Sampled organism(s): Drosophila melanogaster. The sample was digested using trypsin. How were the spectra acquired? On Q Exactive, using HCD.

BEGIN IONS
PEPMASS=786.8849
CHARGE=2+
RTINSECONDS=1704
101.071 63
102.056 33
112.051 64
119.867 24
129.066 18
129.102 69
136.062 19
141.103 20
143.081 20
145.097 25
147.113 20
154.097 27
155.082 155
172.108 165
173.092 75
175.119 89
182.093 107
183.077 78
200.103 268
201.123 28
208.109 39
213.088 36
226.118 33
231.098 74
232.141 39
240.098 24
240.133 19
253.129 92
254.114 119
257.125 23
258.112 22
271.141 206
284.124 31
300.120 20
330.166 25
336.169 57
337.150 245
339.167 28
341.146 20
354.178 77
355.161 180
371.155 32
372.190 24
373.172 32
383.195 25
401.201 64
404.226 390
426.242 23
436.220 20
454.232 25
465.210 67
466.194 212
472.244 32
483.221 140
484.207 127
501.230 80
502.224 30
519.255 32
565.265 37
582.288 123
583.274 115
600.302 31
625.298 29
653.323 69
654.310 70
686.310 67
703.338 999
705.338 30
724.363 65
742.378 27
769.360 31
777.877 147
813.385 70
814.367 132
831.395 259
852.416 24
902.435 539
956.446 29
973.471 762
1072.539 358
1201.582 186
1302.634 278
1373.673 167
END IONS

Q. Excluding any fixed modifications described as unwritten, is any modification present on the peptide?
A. Nope.

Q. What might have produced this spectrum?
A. QAATEVAAQPSDATGR
Match confidence: firm

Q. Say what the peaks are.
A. y7 at 703.338, y10 at 973.471, y9 at 902.435, y4 at 404.226, y11 at 1072.539, y13 at 1302.634, b2 at 200.103, y8 at 831.395, b3 at 271.141, y12 at 1201.582, b4-NH3 at 355.161, y14 at 1373.673, a2 at 172.108, internal-AT-H2O at 155.082, precursor-H2O++ at 777.877, b5-H2O at 483.221, y8-NH3 at 814.367, b5-NH3 at 484.207, b6-H2O at 582.288, b3-NH3 at 254.114, b6-NH3 at 583.274, b2-H2O at 182.093, b3-H2O at 253.129, y1 at 175.119, b5 at 501.230, b2-NH3 at 183.077, b4-H2O at 354.178, internal-AT at 173.092, internal-TE at 231.098, b7-NH3 at 654.310, y8-H2O at 813.385, b7-H2O at 653.323, y7-NH3 at 686.310, b8-H2O at 724.363, internal-ATEV at 401.201, a1 at 101.071, y2 at 232.141, internal-TE-H2O at 213.088, internal-QP at 226.118, immonium E at 102.056, internal-PSDA at 371.155, internal-AATE at 373.172, y5 at 519.255, b6 at 600.302, y5-NH3 at 502.224, y10-NH3 at 956.446, b8 at 742.378, internal-TEV at 330.166, internal-AT-CO at 145.097, b9-H2O at 852.416, b4 at 372.190, internal-PSD at 300.120, internal-AA at 143.081

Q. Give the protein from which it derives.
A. Structural maintenance of chromosomes protein (glu, Q9U6I2), residues 1375 to 1390.

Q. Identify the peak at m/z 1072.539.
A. m/z 1072.539 is identified as y11, representing the last 11 residues (VAAQPSDATGR), charge 1+.

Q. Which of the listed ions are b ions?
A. b2, b3, b4, b5, b6 and b8.